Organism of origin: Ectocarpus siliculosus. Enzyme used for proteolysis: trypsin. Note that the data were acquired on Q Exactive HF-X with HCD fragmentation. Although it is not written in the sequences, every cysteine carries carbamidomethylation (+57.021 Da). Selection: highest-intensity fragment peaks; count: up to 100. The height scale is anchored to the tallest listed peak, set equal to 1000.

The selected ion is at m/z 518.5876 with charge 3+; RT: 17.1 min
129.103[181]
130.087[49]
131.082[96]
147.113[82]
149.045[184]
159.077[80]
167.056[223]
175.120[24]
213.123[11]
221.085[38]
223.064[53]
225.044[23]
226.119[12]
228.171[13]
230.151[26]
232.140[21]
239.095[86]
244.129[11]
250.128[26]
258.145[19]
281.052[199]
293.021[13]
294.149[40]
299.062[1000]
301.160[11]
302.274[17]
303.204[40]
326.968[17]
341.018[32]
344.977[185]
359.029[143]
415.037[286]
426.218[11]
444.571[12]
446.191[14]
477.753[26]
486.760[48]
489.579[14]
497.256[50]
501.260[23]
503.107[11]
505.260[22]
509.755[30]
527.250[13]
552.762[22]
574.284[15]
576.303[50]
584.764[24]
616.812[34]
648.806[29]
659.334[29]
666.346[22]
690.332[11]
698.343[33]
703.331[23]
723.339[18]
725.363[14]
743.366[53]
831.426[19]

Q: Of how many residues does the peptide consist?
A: Residues: 15.

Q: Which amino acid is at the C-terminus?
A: Lysine, symbol K.

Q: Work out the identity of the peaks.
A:
y1 147.11
y3 303.20
y5 505.26
y6 576.30
y7 723.34
y8(2+) 426.22
y10(2+) 527.25
y11(2+) 584.76
y12(2+) 648.81
y13(2+) 698.34
y14(3+) 489.58
b2 159.08
b3 258.15
b5 501.26
b7 703.33
b8 831.43
y1-H2O 129.10
y1-NH3 130.09
y2-H2O 228.17
y5-H2O(2+) 244.13
y7-CH4SO 659.33
y11-CH4SO(2+) 552.76
y12-CH4SO(2+) 616.81
y13-CH4SO(2+) 666.35
a2 131.08
a3 230.15
precursor-CH4SO(3+) 497.26

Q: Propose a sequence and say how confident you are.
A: SAVKDSDKM[Oxidation]ASDGVK (prob. 99%)